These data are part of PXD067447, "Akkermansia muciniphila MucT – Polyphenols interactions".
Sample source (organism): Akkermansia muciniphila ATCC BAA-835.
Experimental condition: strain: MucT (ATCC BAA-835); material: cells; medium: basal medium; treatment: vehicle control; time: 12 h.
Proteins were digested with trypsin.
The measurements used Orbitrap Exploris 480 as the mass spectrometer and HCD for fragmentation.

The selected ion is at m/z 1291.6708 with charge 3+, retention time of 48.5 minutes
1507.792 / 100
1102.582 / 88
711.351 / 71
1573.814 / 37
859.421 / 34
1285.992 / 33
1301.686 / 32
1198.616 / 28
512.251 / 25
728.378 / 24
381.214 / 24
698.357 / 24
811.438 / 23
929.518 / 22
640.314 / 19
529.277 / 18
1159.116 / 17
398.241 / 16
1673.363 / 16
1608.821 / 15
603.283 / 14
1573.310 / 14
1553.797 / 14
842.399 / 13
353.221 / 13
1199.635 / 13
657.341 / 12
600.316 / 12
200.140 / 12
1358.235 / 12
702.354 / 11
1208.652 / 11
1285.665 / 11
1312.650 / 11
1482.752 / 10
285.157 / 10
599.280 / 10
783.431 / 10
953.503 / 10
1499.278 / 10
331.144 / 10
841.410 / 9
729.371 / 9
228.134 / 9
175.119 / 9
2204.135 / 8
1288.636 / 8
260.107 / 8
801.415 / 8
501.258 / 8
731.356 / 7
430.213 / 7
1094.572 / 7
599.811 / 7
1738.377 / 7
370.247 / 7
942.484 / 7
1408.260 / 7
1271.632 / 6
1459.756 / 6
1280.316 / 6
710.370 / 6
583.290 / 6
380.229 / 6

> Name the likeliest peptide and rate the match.
QVGLMQAMPCVIGEVIPNSPAALAGLNPGDKVVGANGER - 0.99

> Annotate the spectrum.
| m/z | ion |
|---|---|
| 175.119 | y1 |
| 200.140 | a2 |
| 228.134 | b2 |
| 260.107 | internal MQ |
| 285.157 | b3 |
| 331.144 | internal MQA |
| 353.221 | internal PAAL |
| 370.247 | a4 |
| 380.229 | b4-H2O |
| 381.214 | b4-NH3 |
| 398.241 | b4 |
| 430.213 | internal GLMQ |
| 512.251 | b5-NH3 |
| 529.277 | b5 |
| 599.811 | y12++ |
| 603.283 | y6 |
| 640.314 | b6-NH3 |
| 657.341 | b6 |
| 702.354 | y7 |
| 710.370 | b7-H2O |
| 711.351 | b7-NH3 |
| 728.378 | b7 |
| 801.415 | y8 |
| 841.410 | b8-H2O |
| 842.399 | b8-NH3 |
| 859.421 | b8 |
| 929.518 | y9 |
| 953.503 | y20++ |
| 1102.582 | y23++ |
| 1159.116 | y24++ |
| 1198.616 | y12 |
| 1199.635 | y25-H2O++ |
| 1208.652 | y25++ |
| 1271.632 | b12 |
| 1285.665 | precursor-H2O+++ |
| 1285.992 | precursor-NH3+++ |
| 1301.686 | y27++ |
| 1312.650 | y13 |
| 1358.235 | y28++ |
| 1482.752 | y15 |
| 1499.278 | y31-NH3++ |
| 1507.792 | y31++ |
| 1553.797 | y16 |
| 1573.310 | y32++ |
| 1573.814 | y32++ iso1 |
| 1608.821 | y33++ |
| 1738.377 | y35++ |
| 2204.135 | y23 |

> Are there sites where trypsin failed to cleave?
It contains 1, located after K31.

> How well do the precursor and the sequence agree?
m/z calculated: 1291.6655. Resulting error: +4.1 ppm.